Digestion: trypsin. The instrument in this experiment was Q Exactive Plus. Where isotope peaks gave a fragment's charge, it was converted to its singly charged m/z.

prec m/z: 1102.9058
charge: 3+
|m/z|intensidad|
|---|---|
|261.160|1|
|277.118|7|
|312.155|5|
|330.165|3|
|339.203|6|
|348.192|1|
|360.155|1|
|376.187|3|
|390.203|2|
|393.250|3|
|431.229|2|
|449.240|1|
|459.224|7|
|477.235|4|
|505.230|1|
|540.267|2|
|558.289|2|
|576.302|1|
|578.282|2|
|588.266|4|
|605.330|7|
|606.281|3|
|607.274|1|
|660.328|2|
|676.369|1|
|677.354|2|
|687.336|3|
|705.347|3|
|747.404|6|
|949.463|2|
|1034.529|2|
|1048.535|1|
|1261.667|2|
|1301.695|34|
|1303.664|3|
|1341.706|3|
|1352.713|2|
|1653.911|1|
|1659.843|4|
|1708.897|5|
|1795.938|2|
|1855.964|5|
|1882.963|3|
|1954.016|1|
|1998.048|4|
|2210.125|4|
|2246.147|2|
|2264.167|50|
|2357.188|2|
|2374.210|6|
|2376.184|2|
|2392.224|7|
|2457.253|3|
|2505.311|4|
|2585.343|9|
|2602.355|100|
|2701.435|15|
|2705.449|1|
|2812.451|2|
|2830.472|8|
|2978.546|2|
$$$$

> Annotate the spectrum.
  393.250 y3+ +FVK
  605.330 y5+ +PD
  676.369 y6+ +A
  747.404 y7+ +A
  949.463 y9+ +SD
  1048.535 y10+ +V
  1341.706 y13+ +PPV
  1708.897 y16+ +PNR
  1795.938 y17+ +S
  1882.963 y18+ +S
  1954.016 y19+ +A
  1034.529 y20++ +N
  2264.167 y22+ +PV
  2392.224 y23+ +Q
  2505.311 y24+ +L
  2602.355 y25+ +P
  1301.695 y25++
  2701.435 y26+ +V
  2830.472 y27+ +E
  330.165 b3+ +ESL
  477.235 b4+ +F
  606.281 b5+ +E
  705.347 b6+ +V
  2246.147 y22-H2O+
  2374.210 y23-H2O+
  2585.343 y25-NH3+
  2812.451 y27-H2O+
  312.155 b3-H2O+
  459.224 b4-H2O+
  588.266 b5-H2O+
  687.336 b6-H2O+
  449.240 a4+
  578.282 a5+
  677.354 a6+
  261.160 int. LF
  277.118 int. FE
  339.203 int. PLQ
  348.192 int. SLF
  360.155 int. PDF
  376.187 int. FEV
  390.203 int. LFE

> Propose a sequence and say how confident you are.
ESLFEVPLQPVNASSPNRPPVVSDAAPDFVK (confidence 0.99)

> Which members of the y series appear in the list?
y3, y5, y6, y7, y9, y10, y13, y16, y17, y18, y19, y20, y22, y23, y24, y25, y26 and y27.

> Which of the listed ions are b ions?
b3, b4, b5 and b6.

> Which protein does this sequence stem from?
Pyruvate-flavodoxin oxidoreductase (nifJ, A0A7H8UJY2), residues 610 to 640.